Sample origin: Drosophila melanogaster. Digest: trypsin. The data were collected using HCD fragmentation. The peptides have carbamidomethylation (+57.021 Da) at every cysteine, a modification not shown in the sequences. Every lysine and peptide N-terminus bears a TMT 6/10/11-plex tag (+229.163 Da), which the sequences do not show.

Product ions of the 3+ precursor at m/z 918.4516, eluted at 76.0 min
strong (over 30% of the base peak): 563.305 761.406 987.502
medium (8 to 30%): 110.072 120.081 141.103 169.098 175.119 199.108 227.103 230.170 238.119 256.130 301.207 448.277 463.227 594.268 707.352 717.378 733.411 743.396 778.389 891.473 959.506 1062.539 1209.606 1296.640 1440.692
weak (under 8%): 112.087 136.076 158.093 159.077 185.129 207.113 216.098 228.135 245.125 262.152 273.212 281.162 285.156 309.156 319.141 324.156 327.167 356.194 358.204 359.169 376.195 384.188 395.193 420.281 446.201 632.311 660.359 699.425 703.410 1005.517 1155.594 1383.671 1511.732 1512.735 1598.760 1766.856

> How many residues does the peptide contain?
25 residues long.

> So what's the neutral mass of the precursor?
That works out to 2752.333 Da: (m/z − 1.00728) × 3.

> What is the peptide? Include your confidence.
AFDPTPEPASAGSSFGNLALMSNSR [0.99]

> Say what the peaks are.
175.119 y_1+, 262.152 y_2+, 376.195 y_3+, 463.227 y_4+, 594.268 y_5+, 707.352 y_6+, 778.389 y_7+, 891.473 y_8+, 1005.517 y_9+, 1062.539 y_10+, 1209.606 y_11+, 1296.640 y_12+, 1383.671 y_13+, 1440.692 y_14+, 1511.732 y_15+, 1598.760 y_16+, 1766.856 y_18+, 301.207 b_1+, 448.277 b_2+, 563.305 b_3+, 660.359 b_4+, 761.406 b_5+, 987.502 b_7+, 1155.594 b_9+, 158.093 y_1-NH3+, 245.125 y_2-NH3+, 359.169 y_3-NH3+, 446.201 y_4-NH3+, 743.396 b_5-H2O+, 273.212 a_1+, 420.281 a_2+, 733.411 a_5+, 959.506 a_7+, 141.103 internal PA-CO, 159.077 internal AS, 169.098 internal PA, 185.129 internal LA, 199.108 internal PT, 216.098 internal SAG, 227.103 internal PE, 228.135 internal NL, 238.119 internal PAS-H2O, 256.130 internal PAS, 285.156 internal GNL, 319.141 internal FGN, 324.156 internal PEP, 327.167 internal PASA, 356.194 internal GNLA, 384.188 internal PASAG, 395.193 internal PEPA, 112.087 imm. R-NH3, 120.081 imm. F, 230.170 intact tag, 1512.735 y_15+ isotope

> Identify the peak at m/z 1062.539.
m/z 1062.539 is identified as y_10+, representing the last 10 residues (GNLALMSNSR), charge 1+.

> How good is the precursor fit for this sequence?
By calculation the m/z is 918.4516, which means an error of 0.0 ppm.